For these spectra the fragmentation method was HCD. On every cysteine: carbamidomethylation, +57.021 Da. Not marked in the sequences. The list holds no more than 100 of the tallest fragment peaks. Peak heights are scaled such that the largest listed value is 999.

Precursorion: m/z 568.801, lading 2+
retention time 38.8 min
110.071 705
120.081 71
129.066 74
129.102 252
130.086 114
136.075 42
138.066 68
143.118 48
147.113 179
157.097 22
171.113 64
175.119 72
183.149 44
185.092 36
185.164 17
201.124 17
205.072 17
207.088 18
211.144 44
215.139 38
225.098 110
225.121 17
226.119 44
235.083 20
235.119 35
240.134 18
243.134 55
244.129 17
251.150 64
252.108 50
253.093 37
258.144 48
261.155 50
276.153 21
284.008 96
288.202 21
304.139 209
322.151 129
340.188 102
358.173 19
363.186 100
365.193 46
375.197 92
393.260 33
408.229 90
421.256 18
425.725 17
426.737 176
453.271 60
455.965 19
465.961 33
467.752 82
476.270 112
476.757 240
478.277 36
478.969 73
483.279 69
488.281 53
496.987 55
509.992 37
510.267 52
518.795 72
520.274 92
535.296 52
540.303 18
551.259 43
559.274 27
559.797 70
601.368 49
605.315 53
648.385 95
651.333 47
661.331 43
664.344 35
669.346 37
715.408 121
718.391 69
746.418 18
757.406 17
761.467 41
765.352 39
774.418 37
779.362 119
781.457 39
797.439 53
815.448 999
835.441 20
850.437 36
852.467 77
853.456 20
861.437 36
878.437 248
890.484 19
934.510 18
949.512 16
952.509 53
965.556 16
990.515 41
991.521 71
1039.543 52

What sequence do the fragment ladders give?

A precursor at m/z 568.801 with charge 2+ means a neutral mass of 1135.587 Da.

y ions read from the C-terminal end; the starting point is water plus a proton (19.018):
y1 147.113: +128.095 = K
y2 276.153: +129.040 = E
y3 363.186: +87.033 = S
y4 476.270: +113.084 = L/I
y5 605.315: +129.045 = E
y6 718.391: +113.076 = L/I
y7 815.448: +97.057 = P
y8 952.509: +137.061 = H
y9 1039.543: +87.034 = S
Subtract the last y ion from the whole peptide (MH+): 97.05 = P

b ions, from the N-terminus, starting at a proton (1.007):
b2 185.092: +184.085 = a gap (could be P + S, in either order)
b3 322.151: +137.059 = H
b? 661.331: +339.180 = a stretch of undetermined residues
b? 774.418: +113.087 = L/I
b? 861.437: +87.019 = S
From the last b ion to the whole peptide (MH+, less water): 257.15 = a gap (could be E + K, or R + T, in either order)

The peptide comes out as PSHPLELSEK, calculated mass 1135.587 Da. Telling L from I takes more than these masses.

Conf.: 99%
Interpreted peaks: [(110.071, "H immonium"), (129.102, "y1-H2O"), (130.086, "y1-NH3"), (147.113, "y1"), (157.097, "a2"), (183.149, "internal PL-CO"), (185.092, "b2"), (201.124, "internal LS"), (207.088, "internal SH-H2O"), (211.144, "internal PL"), (215.139, "internal LE-CO"), (225.098, "internal SH"), (225.121, "internal LE-H2O"), (235.119, "internal HP"), (243.134, "internal LE"), (258.144, "y2-H2O"), (276.153, "y2"), (304.139, "b3-H2O"), (322.151, "b3"), (340.188, "internal PLE"), (363.186, "y3"), (408.229, "y7++"), (453.271, "internal PLEL"), (467.752, "y8-H2O++"), (476.270, "y4"), (476.757, "y8++"), (520.274, "y9++"), (540.303, "internal PLELS"), (559.797, "p-H2O++"), (605.315, "y5"), (661.331, "b6"), (669.346, "internal PLELSE"), (718.391, "y6"), (746.418, "a7"), (774.418, "b7"), (797.439, "y7-H2O"), (815.448, "y7"), (861.437, "b8"), (934.510, "y8-H2O"), (952.509, "y8"), (1039.543, "y9")]